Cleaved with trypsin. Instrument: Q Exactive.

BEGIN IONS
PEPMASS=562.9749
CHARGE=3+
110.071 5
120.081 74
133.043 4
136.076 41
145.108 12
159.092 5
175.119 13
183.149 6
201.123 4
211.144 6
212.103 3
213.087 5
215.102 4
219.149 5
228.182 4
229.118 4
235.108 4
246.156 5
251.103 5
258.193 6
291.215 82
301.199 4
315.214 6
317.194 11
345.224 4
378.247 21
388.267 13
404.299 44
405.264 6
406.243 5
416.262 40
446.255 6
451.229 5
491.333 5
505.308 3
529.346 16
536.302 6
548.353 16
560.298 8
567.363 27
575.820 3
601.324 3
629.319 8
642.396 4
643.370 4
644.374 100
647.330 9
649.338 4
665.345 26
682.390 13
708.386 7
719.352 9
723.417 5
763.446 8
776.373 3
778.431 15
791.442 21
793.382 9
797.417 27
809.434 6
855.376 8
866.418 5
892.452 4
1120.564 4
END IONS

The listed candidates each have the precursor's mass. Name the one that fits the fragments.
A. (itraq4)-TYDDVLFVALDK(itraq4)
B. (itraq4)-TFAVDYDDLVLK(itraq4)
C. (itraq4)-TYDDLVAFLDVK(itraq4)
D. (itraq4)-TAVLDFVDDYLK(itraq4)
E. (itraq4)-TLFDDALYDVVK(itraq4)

Candidate D. Matching b and y ions: 4 for A, 3 for B, 3 for C, 12 for D and 2 for E.

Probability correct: 99%
Labelled peaks:
291.215	y1
404.299	y2
567.363	y3
682.390	y4
797.417	y5
246.156	b1
317.194	b2
416.262	b3
529.346	b4
644.374	b5
791.442	b6
1120.564	b9
388.267	a3
763.446	a6
201.123	int. LD-CO
215.102	int. VD
229.118	int. LD
120.081	imm(F)
136.076	imm(Y)
145.108	intact tag